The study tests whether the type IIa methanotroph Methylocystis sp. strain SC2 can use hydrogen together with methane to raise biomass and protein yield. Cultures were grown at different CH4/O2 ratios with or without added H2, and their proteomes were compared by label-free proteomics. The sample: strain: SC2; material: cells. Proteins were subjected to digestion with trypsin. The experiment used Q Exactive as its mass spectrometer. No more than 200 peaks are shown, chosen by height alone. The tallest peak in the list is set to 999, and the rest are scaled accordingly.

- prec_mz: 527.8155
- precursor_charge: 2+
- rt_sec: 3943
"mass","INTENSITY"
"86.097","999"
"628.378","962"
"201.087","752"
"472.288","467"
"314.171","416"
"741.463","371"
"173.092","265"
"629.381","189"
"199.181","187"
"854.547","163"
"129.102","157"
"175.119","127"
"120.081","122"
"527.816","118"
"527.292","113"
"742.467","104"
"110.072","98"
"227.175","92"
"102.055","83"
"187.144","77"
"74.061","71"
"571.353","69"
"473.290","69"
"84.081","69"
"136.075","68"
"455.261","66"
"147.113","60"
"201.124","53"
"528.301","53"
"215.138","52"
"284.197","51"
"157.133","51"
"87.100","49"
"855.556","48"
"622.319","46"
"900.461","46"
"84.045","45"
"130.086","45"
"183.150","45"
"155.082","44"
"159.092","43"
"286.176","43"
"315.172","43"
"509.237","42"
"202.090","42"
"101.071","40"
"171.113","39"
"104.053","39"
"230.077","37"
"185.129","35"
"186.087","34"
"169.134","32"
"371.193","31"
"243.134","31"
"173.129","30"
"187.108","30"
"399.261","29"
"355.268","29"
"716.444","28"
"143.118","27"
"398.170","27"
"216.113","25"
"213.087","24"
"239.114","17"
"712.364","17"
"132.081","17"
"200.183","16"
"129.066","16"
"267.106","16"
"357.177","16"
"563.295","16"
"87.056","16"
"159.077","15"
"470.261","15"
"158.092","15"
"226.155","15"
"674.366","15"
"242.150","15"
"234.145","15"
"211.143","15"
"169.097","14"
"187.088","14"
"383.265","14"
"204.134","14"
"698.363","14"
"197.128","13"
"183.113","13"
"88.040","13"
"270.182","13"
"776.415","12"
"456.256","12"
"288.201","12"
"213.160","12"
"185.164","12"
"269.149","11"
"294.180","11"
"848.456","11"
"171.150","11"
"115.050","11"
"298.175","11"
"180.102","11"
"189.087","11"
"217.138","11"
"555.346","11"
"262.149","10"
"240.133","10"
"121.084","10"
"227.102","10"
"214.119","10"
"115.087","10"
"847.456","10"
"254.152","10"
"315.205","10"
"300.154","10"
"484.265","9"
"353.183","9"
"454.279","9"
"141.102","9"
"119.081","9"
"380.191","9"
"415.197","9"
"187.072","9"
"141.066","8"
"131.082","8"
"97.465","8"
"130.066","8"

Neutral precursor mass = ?
The neutral mass is 1053.616 Da, from (m/z − 1.00728) × 2.

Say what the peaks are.
175.119  y1 +R
262.149  y2 +S
472.288  y4 +PI
571.353  y5 +V
628.378  y6 +G
741.463  y7 +I
854.547  y8 +L
201.087  b2 +AE
314.171  b3 +L
158.092  y1-NH3
454.279  y4-H2O
455.261  y4-NH3
173.092  a2
527.816  precursor^2+
143.118  IG-CO internal
169.134  VP-CO internal
171.113  IG internal
173.129  IS-CO internal
183.113  IS-H2O internal
183.150  PI-CO internal
197.128  VP internal
199.181  LI-CO internal
201.124  IS internal
211.143  PI internal
215.138  EL-CO internal
227.175  LI internal
243.134  EL internal
254.152  GVP internal
270.182  IGV internal
284.197  LIG internal
298.175  PIS internal
383.265  LIGV internal
84.045  Imm-E-H2O
86.097  Imm-L/I
102.055  Imm-E
87.100  Imm-L/I iso1
200.183  LI-CO internal iso1
202.090  b2 iso1
315.172  b3 iso1
473.290  y4 iso1
629.381  y6 iso1
742.467  y7 iso1
855.556  y8 iso1

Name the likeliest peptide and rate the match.
AELIGVPISR
Certainty: almost certain, 99%

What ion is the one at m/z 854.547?
The annotation at m/z 854.547 is y8, which stands for the last 8 residues (LIGVPISR), charge 1+.